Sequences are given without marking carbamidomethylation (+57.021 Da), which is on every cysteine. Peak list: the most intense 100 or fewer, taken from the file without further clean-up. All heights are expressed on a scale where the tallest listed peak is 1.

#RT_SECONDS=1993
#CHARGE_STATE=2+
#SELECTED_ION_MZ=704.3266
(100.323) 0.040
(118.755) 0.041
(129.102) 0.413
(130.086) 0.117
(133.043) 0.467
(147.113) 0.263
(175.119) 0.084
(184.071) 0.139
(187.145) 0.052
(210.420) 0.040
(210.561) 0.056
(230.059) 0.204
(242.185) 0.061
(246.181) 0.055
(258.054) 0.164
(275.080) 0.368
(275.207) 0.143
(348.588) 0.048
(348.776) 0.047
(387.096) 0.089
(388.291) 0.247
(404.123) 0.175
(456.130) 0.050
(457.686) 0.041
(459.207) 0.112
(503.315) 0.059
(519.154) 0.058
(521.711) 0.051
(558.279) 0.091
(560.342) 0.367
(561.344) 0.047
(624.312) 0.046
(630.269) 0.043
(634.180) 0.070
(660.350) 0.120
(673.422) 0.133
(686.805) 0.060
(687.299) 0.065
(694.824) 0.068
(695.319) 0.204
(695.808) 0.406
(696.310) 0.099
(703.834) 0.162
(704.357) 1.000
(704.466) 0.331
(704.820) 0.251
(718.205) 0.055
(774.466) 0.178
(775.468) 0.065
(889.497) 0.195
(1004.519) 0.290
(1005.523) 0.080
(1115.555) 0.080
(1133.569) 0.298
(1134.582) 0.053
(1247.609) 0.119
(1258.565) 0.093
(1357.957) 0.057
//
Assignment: CNEDDTIGDLKK (99%)
PTMs: only the fixed ones
Chemical formula: C56H94N16O24S
Calculated monoisotopic mass: 1406.6348 Da
Intensity explained: 62%
Bonds covered: 11 of 11
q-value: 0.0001
Matched peaks:
  129.102 y1-18
  130.086 y1-17
  133.043 a1
  147.113 y1
  242.185 internal LK
  258.054 b2-17
  275.080 b2
  275.207 y2
  387.096 b3-17
  388.291 y3
  404.123 b3
  503.315 y4
  519.154 b4
  558.279 y10-18^2
  560.342 y5
  561.344 y5+i
  624.312 y11^2
  634.180 b5
  673.422 y6
  695.319 p-18^2
  695.808 p-17^2
  696.310 p-17^2+i
  718.205 b6-17
  774.466 y7
  775.468 y7+i
  889.497 y8
  1004.519 y9
  1005.523 y9+i
  1115.555 y10-18
  1133.569 y10
  1134.582 y10+i
  1247.609 y11

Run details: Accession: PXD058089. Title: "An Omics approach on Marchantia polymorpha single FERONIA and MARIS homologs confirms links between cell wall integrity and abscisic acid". Organism: Marchantia polymorpha. Sample details: run type: fraction series; material: thallus with rhizoids; pooled conditions: Tak-1, Tak-2, Mpfer-1, Mpmri-1; extract: strong cation exchange fractionation; fraction: SCX fraction 5. Protease for the digest: trypsin. Tandem mass spectra were obtained on Q Exactive Plus by means of HCD fragmentation.